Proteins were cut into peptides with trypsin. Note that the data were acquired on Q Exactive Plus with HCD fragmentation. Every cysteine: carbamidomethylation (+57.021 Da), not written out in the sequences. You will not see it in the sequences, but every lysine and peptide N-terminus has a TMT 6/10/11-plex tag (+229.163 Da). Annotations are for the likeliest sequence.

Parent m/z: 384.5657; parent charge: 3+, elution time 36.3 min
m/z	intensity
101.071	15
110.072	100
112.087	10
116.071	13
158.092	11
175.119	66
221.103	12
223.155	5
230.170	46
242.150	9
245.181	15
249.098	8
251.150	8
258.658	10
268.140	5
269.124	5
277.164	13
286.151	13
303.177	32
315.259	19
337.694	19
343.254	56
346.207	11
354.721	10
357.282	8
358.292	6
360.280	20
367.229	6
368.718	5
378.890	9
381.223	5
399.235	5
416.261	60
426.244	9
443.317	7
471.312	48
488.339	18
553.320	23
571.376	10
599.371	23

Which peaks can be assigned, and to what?
175.119 is y1, 303.177 is y2, 416.261 is y3, 553.320 is y4, 277.164 is y4++, 343.254 is b1, 471.312 is b2, 599.371 is b3, 368.718 is b4++, 158.092 is y1-NH3, 286.151 is y2-NH3, 399.235 is y3-NH3, 315.259 is a1, 443.317 is a2, 571.376 is a3, 378.890 is parent-NH3+++, 223.155 is int(HI-CO), 242.150 is int(IQ), 251.150 is int(HI), 101.071 is immonium Q, 110.072 is immonium H, 112.087 is immonium R-NH3, 230.170 is intact tag

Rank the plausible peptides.
LQQHIQR (confidence 98%)

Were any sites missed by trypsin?
It has none.

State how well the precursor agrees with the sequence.
The calculated value is m/z 384.5664, and the resulting error is -1.8 ppm.